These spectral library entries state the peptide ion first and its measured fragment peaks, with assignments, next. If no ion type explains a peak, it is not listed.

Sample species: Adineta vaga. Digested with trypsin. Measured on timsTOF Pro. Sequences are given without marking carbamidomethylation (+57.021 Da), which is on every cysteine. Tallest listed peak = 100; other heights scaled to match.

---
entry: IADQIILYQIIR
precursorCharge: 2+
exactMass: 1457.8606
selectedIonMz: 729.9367
mz: [244.0927, 300.1552, 315.1290, 357.1775, 400.2201, 401.2885, 411.1912, 428.2157, 512.3212, 513.3016, 518.3003, 523.2899, 524.2646, 529.3486, 541.2972, 626.3849, 654.3824, 692.4100, 720.9337, 767.4608, 805.4940, 918.5757, 1031.6604, 1159.7111, 1160.7094, 1274.7473]
int: [2.70, 6.11, 13.62, 6.32, 5.00, 9.67, 8.79, 41.92, 2.84, 12.04, 4.94, 3.46, 4.82, 22.05, 34.03, 4.01, 21.45, 60.99, 3.85, 4.43, 78.71, 100.00, 33.62, 3.58, 3.58, 8.93]
label: ["internal DQ", "b3", "internal ADQ", "internal DQI", "a4", "y3", "b4-NH3", "b4", "y4-NH3", "a5", "internal ILYQ", "b5-H2O", "b5-NH3", "y4", "b5", "a6", "b6", "y5", "precursor-H2O++", "b7", "y6", "y7", "y8", "y9", "y9 13C", "y10"]
How sure: confident, 99%

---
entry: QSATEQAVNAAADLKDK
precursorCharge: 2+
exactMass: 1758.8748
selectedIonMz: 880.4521
mz: [216.0973, 285.1551, 287.1390, 329.1490, 359.1551, 388.1805, 430.1911, 500.2012, 503.3174, 645.2888, 689.3868, 699.2927, 716.3185, 737.3781, 760.4220, 772.9045, 807.4032, 815.4017, 871.4398, 929.4349, 945.5027, 1044.5808, 1115.6082, 1226.6323]
int: [7.92, 8.09, 6.35, 5.92, 12.87, 7.65, 9.48, 24.54, 30.26, 5.57, 21.84, 8.96, 18.01, 10.44, 34.28, 6.87, 7.05, 9.91, 100.00, 11.74, 44.37, 5.48, 29.22, 6.52]
label: ["b2", "internal AVN", "b3", "internal EQA", "internal TEQ", "b4", "internal ATEQ", "b5-NH3", "y4", "b6", "y6", "b7-NH3", "b7", "y14++", "y7", "y15++", "b16++", "b8", "precursor-H2O++", "b9", "y9", "y10", "y11", "y12-NH3"]
How sure: confident, 99%